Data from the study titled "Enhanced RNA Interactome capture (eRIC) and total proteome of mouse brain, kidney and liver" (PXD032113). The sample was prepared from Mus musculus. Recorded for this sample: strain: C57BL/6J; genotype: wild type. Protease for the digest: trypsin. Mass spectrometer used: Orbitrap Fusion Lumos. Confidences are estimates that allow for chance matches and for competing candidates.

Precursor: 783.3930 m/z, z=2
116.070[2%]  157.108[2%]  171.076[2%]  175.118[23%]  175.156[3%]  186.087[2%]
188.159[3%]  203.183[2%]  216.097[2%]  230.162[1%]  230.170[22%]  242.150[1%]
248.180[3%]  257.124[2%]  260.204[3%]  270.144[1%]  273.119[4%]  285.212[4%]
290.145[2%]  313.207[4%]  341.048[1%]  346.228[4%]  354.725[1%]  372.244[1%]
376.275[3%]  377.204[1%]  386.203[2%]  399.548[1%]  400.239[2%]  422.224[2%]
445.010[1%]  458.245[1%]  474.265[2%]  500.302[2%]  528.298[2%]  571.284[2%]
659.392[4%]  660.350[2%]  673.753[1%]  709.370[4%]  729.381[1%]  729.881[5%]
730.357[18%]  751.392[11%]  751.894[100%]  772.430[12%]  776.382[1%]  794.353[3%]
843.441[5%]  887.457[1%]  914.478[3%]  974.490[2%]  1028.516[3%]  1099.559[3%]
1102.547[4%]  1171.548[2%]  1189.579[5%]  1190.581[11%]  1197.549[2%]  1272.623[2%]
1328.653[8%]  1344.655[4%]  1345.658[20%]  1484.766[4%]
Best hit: [TMT6plex]-M[Oxidation]SQSDIANAIDR
Chance of being right: 0.99
Modified residues: a TMT 6/10/11-plex tag on the N-terminus and oxidation on M1
Molecular formula: C60[13C]4H109N18[15N]O24S
Calculated mass: 1564.7718 Da
Share of listed intensity explained: 37%
Backbone bonds with an ion: 8 of 11
Source protein: Collagen alpha-6(VI) chain (Col6a6, Q8C6K9)
Protein's organism: Mus musculus
Precursor neutral mass: 1564.771 Da
Peptide ends: one end was not made by the enzyme
Residues whose order the peaks leave open: I6-N8, A9-I10
Peaks accounted for:
157.108	y1-H2O
175.118	y1
230.170	cleaved tag
273.119	y2-NH3
290.145	y2
377.204	b1
386.203	y3-NH3
400.239	b2-CH4SO
474.265	y4
528.298	b3-CH4SO
571.284	y5-NH3
730.357	b5-CH4SO
751.392	precursor-CH4SO++
772.430	y7
794.353	b5
843.441	b6-CH4SO
887.457	y8
914.478	b7-CH4SO
974.490	y9
1028.516	b8-CH4SO
1099.559	b9-CH4SO
1102.547	y10
1189.579	y11